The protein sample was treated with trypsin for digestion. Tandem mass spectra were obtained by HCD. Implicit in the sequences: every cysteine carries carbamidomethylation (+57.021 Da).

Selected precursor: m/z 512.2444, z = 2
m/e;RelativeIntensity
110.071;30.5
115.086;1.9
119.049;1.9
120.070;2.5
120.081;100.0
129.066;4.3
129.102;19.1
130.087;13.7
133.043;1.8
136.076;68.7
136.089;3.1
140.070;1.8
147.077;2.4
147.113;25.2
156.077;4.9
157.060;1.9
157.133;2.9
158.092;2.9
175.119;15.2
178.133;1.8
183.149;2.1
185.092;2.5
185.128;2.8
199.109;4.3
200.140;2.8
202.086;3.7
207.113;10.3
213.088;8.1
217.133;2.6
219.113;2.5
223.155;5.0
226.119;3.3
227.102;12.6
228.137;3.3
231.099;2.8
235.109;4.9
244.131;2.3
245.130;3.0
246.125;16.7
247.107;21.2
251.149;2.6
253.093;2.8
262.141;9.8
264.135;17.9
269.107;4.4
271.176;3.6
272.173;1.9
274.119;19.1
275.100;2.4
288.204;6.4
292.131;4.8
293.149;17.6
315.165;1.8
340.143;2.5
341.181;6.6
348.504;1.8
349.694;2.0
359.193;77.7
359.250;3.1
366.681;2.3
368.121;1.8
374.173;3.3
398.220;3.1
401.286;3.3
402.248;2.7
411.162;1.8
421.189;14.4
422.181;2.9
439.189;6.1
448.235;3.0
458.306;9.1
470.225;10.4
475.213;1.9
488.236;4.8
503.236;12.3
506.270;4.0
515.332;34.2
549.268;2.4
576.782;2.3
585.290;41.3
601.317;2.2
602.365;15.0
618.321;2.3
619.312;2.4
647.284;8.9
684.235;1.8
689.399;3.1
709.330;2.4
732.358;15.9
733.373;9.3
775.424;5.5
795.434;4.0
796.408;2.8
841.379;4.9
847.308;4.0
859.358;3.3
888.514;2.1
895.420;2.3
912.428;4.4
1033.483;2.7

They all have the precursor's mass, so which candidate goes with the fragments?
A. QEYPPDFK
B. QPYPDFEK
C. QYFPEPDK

QYFPEPDK, candidate C. For the b and y ions, the match counts are 3 for A, 3 for B and 10 for C.

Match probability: 99%
Explained peaks:
147.113: y1
262.141: y2
359.193: y3
488.236: y4
585.290: y5
293.149: y5(2+)
732.358: y6
366.681: y6(2+)
895.420: y7
292.131: b2
129.102: y1-H2O
130.087: y1-NH3
244.131: y2-H2O
341.181: y3-H2O
470.225: y4-H2O
274.119: b2-H2O
275.100: b2-NH3
421.189: b3-H2O
647.284: b5-H2O
859.358: b7-H2O
264.135: a2
503.236: precursor-H2O(2+)
185.092: int(PD-CO)
199.109: int(PE-CO)
213.088: int(PD)
217.133: int(FP-CO)
227.102: int(PE)
245.130: int(FP)
374.173: int(FPE)
120.081: imm F
136.076: imm Y